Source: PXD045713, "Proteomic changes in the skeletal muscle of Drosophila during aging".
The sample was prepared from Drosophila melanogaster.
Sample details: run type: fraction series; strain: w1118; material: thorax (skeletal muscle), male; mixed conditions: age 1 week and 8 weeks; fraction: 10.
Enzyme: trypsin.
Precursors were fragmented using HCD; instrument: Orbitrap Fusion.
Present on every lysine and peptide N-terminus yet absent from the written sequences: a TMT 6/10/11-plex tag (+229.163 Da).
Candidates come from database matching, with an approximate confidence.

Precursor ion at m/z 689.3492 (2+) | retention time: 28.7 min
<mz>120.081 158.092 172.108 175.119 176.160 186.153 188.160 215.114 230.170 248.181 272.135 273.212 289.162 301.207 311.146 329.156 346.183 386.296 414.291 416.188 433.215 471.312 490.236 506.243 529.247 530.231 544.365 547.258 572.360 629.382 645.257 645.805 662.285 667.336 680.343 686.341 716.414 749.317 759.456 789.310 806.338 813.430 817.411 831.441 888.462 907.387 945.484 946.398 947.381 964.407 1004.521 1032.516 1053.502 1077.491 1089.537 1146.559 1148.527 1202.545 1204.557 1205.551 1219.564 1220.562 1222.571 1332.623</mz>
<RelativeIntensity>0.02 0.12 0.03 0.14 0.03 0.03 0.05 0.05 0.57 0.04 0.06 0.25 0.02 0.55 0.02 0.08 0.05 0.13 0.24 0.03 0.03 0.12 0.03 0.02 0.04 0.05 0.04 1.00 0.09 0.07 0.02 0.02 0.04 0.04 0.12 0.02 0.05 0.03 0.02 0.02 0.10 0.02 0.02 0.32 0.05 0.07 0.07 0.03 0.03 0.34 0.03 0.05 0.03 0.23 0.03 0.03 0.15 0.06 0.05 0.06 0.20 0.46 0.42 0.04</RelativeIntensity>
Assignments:
175.119 → y(1)
289.162 → y(3)
346.183 → y(4)
433.215 → y(5)
490.236 → y(6)
547.258 → y(7)
662.285 → y(8)
749.317 → y(9)
806.338 → y(10)
907.387 → y(11)
964.407 → y(12)
1077.491 → y(13)
301.207 → b(1)
414.291 → b(2)
471.312 → b(3)
572.360 → b(4)
629.382 → b(5)
716.414 → b(6)
831.441 → b(7)
888.462 → b(8)
945.484 → b(9)
1032.516 → b(10)
1089.537 → b(11)
1146.559 → b(12)
158.092 → y(1)-NH3
215.114 → y(2)-NH3
272.135 → y(3)-NH3
329.156 → y(4)-NH3
416.188 → y(5)-NH3
529.247 → y(7)-H2O
530.231 → y(7)-NH3
645.257 → y(8)-NH3
789.310 → y(10)-NH3
946.398 → y(12)-H2O
947.381 → y(12)-NH3
813.430 → b(7)-H2O
273.212 → a(1)
386.296 → a(2)
544.365 → a(4)
1004.521 → a(10)
680.343 → p-H2O++
230.170 → tag ion
Sequences that fit:
- AIGTGSDGGSGGGR, 99%
Calculated monoisotopic mass: 1376.6847 Da
Protein's organism: Drosophila melanogaster
Residues whose order the peaks leave open: none